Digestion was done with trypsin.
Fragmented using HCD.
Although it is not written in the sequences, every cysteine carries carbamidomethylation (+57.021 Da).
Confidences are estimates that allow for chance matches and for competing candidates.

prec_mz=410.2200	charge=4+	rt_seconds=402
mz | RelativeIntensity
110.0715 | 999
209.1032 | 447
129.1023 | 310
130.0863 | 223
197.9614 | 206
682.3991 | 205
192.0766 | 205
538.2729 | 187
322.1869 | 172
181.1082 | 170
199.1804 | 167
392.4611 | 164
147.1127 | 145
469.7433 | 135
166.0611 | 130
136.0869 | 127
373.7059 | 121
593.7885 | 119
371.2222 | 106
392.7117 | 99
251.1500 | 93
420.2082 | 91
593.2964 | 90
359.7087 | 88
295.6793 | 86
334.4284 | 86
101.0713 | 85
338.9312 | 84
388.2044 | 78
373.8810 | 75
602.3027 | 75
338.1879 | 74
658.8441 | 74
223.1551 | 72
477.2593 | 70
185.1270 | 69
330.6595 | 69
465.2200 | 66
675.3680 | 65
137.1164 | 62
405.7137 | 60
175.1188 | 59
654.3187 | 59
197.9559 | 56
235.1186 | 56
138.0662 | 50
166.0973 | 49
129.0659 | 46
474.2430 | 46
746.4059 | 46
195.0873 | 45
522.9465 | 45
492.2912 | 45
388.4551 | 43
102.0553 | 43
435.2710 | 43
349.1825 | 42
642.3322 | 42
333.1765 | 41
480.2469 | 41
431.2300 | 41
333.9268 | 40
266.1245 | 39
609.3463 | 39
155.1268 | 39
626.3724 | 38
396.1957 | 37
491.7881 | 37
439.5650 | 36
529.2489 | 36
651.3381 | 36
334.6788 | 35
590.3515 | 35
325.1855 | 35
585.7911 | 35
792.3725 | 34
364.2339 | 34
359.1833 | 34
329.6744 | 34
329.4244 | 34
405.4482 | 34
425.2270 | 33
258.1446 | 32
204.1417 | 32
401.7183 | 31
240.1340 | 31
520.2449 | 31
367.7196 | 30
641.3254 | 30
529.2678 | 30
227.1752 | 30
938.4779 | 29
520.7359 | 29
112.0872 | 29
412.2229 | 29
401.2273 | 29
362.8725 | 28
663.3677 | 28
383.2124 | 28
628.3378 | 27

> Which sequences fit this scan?
AHLIQHQRPHSGEK - near certain

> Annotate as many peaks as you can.
147.1127 y1; 333.1765 y3; 420.2082 y4; 654.3187 y6; 405.7137 y7(2+); 938.4779 y8; 469.7433 y8(2+); 538.2729 y9(2+); 359.1833 y9(3+); 602.3027 y10(2+); 658.8441 y11(2+); 439.5650 y11(3+); 477.2593 y12(3+); 522.9465 y13(3+); 392.4611 y13(4+); 209.1032 b2; 322.1869 b3; 435.2710 b4; 129.1023 y1-18; 130.0863 y1-17; 258.1446 y2-18; 529.2678 y9-18(2+); 593.2964 y10-18(2+); 593.7885 y10-17(2+); 181.1082 a2; 199.1804 LI-28 internal; 223.1551 HL-28 internal; 227.1752 LI internal; 235.1186 PH internal; 251.1500 HL internal; 266.1245 QH internal; 364.2339 HLI internal; 492.2912 HLIQ internal; 101.0713 immonium Q; 102.0553 immonium E; 110.0715 immonium H; 112.0872 immonium R-17; 392.7117 y13(4+)+i